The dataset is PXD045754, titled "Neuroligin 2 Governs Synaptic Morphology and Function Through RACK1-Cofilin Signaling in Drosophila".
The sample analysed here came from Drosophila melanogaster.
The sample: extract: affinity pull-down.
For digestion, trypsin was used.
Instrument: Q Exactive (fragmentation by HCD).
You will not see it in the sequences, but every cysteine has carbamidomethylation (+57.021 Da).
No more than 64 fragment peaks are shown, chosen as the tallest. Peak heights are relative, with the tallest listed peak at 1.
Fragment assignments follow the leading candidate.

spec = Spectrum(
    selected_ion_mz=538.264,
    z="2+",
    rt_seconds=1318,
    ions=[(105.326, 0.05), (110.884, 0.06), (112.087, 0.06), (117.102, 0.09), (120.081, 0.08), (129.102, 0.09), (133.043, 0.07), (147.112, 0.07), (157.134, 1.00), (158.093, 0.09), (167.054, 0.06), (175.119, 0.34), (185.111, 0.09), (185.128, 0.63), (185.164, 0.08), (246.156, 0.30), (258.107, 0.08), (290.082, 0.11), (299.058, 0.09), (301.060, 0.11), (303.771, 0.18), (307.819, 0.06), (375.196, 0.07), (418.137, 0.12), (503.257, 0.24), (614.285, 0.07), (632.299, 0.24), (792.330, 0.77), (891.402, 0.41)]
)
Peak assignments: 175.119 (y1 +R) | 246.156 (y2 +A) | 375.196 (y3 +E) | 503.257 (y4 +Q) | 632.299 (y5 +E) | 792.330 (y6 +C) | 891.402 (y7 +V) | 185.128 (b2 +AL) | 158.093 (y1-NH3) | 614.285 (y5-H2O) | 157.134 (a2) | 258.107 (int EQ) | 290.082 (int CE) | 418.137 (int CEQ) | 112.087 (imm. R-NH3) | 133.043 (imm. C(cam))
Best match: ALVCEQEAR (99%)
Elemental formula: C43H74N14O16S | Matched intensity: 81% | Neutral mass: 1074.513 Da